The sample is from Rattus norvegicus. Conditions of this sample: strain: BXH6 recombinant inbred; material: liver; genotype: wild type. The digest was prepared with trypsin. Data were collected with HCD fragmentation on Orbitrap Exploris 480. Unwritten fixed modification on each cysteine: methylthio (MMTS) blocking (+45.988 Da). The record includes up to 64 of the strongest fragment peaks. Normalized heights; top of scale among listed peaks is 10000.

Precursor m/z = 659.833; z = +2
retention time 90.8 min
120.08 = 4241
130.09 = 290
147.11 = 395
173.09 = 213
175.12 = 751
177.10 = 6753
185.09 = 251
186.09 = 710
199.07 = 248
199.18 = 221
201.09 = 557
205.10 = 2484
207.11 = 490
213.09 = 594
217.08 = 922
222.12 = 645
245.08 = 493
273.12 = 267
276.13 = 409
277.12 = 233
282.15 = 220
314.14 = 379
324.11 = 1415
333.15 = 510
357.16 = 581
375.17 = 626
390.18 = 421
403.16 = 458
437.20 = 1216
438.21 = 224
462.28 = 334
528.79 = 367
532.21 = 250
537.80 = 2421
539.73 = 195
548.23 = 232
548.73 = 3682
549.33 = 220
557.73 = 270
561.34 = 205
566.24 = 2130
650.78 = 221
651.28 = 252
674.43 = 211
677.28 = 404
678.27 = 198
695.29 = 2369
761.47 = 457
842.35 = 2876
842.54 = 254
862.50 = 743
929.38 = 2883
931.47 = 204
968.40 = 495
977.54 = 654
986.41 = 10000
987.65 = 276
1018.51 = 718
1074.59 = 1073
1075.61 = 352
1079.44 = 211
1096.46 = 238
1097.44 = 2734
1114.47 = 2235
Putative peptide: DEPDTSLVALMK
Reliability: 99%
Molecular formula: C56H95N13O21S
Backbone bonds with an ion: 8 of 11
Protein: Activator of 90 kDa heat shock protein ATPase homolog 1 (Ahsa1, M0R811)
Organism: Rattus norvegicus
Residues the ladder does not order: D1-E2, A9-M11
Peak labels:
m/z 537.80: y(10)^2+
m/z 324.11: b(3)-H2O
m/z 1074.59: y(10)
m/z 217.08: a(2)
m/z 862.50: y(8)
m/z 977.54: y(9)
m/z 245.08: b(2)
m/z 761.47: y(7)
m/z 147.11: y(1)
m/z 314.14: a(3)
m/z 528.79: y(10)-H2O^2+
m/z 462.28: y(4)
m/z 130.09: y(1)-NH3
m/z 674.43: y(6)
m/z 561.34: y(5)
Looks chimeric with: GFQGSFEELCR, 2+, precursor 659.78. Ions: y(1) 175.12, b(2) 205.10, b(3) 333.15, b(4) 390.18, y(3) 437.20, y(4) 566.24, y(5) 695.29, y(6) 842.35, y(7) 929.38, y(8) 986.41, y(9) 1114.47